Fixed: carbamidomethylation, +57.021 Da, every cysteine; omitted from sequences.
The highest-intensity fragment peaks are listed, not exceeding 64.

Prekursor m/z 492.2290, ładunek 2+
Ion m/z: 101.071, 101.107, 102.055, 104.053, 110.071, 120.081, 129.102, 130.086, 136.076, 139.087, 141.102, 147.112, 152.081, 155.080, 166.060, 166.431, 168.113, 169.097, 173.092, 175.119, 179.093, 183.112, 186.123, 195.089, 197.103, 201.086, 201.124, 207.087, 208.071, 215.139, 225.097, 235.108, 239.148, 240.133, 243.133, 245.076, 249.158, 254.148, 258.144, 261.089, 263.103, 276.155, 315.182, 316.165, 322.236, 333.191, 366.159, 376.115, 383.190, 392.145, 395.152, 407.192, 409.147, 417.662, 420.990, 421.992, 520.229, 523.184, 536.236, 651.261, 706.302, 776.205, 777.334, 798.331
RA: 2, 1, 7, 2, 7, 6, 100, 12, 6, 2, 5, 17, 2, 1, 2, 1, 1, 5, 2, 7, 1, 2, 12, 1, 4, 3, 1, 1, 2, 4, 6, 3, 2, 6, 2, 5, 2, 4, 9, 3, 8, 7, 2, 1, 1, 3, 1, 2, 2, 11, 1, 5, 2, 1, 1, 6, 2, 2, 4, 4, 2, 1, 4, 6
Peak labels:
| m/z | ion |
|---|---|
| 147.112 | y1 |
| 276.155 | y2 |
| 407.192 | y3 |
| 536.236 | y4 |
| 651.261 | y5 |
| 798.331 | y6 |
| 186.123 | b2 |
| 333.191 | b3 |
| 129.102 | y1-H2O |
| 130.086 | y1-NH3 |
| 258.144 | y2-H2O |
| 168.113 | b2-H2O |
| 169.097 | b2-NH3 |
| 315.182 | b3-H2O |
| 316.165 | b3-NH3 |
| 376.115 | DEM internal |
| 392.145 | FDE internal |
| 523.184 | FDEM internal |
| 101.107 | immonium K |
| 102.055 | immonium E |
| 104.053 | immonium M |
| 120.081 | immonium F |
Proposed peptides:
- GKFDEMEK - 99%
Modified residues: none
Molecular formula: C42H66N10O15S
Matched intensity: 64%
Bonds covered: 6 of 7
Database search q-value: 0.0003
Precursor neutral mass: 982.443 Da
Stretches of unproven order: G1-K2

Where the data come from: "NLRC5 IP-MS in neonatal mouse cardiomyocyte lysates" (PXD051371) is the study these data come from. This one is from Mus musculus. The protease here was trypsin. Instrument used: Q Exactive HF. Fragmentation used: HCD.